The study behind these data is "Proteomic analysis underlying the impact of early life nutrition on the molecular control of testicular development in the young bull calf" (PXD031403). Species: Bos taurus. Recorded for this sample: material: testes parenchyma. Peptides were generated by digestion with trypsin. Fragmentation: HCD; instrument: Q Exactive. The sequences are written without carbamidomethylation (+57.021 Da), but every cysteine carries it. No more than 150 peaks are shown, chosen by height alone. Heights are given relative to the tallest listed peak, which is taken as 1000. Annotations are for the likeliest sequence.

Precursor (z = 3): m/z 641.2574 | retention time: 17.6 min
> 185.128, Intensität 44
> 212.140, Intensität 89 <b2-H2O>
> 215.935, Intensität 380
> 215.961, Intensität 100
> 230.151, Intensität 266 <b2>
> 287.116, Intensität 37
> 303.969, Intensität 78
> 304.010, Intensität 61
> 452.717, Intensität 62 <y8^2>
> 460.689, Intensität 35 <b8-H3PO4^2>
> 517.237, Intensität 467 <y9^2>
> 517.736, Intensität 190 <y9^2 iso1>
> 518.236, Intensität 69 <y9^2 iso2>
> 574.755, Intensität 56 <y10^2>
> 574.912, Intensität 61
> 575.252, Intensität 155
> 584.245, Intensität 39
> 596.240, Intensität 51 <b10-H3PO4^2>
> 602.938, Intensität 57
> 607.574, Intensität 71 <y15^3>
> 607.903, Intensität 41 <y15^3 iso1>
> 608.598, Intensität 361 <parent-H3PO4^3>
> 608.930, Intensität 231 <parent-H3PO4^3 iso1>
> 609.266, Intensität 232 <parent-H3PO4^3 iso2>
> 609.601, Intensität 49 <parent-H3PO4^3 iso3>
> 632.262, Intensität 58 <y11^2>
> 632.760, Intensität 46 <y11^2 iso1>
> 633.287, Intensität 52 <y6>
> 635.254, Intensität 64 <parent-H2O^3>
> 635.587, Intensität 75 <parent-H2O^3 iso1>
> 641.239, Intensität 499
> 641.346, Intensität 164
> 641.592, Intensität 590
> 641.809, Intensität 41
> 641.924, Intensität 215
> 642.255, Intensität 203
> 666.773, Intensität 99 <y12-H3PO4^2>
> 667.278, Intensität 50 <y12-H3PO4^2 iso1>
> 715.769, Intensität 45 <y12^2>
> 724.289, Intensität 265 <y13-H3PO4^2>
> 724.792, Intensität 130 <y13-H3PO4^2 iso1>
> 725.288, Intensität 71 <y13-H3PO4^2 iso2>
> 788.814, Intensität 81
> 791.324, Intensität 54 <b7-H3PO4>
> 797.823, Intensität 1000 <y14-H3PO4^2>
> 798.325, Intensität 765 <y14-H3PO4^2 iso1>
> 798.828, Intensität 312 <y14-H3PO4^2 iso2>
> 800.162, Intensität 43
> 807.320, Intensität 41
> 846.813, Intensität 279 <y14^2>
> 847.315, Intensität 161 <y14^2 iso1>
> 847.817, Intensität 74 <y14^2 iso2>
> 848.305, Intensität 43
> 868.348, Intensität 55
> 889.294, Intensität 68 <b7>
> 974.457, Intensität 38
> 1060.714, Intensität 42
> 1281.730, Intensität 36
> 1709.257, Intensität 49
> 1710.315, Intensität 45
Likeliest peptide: TKFDS(+79.97)DDERDENGASR
ID confidence: confident, 99%
Modified residues: phosphorylation on S5
Theoretical neutral mass: 1920.7487 Da
Cleavages seen: 8 of 15
From protein: Lupus La protein homolog (SSB, P10881)
Organism: Bos taurus
Order taken from the database: F3-D4, R9-D10, E11-R16